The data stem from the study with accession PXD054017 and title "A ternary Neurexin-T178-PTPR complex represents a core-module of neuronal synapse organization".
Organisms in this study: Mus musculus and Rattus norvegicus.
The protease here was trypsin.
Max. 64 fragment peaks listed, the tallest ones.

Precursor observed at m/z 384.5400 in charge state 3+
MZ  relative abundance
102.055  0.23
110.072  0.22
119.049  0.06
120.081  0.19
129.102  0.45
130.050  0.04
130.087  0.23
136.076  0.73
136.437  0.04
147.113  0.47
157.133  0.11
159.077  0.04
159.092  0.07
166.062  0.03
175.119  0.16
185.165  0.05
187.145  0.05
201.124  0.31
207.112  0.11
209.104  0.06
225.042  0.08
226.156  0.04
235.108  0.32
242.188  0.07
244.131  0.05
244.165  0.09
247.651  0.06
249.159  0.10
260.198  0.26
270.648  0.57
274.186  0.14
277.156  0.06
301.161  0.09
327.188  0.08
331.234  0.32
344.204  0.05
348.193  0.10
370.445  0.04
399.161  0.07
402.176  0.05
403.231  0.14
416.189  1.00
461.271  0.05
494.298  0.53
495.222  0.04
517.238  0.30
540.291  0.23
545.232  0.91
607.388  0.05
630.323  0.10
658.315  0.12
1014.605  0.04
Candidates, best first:
* RGSDELYAIK (confidence 99%)
Backbone bonds with an ion: 7 of 9; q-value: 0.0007; Species: Mus musculus; Residues whose order the peaks leave open: R1-S3
Marked peaks: 147.11 y1, 260.20 y2, 331.23 y3, 494.30 y4, 247.65 y4^2, 607.39 y5, 301.16 b3, 416.19 b4, 545.23 b5, 658.32 b6, 129.10 y1-H2O, 130.09 y1-NH3, 242.19 y2-H2O, 399.16 b4-NH3, 517.24 a5, 630.32 a6, 207.11 internal-YA-CO, 235.11 internal-YA, 249.16 internal-LY-CO, 277.16 internal-LY, 348.19 internal-LYA, 102.06 E immonium, 136.08 Y immonium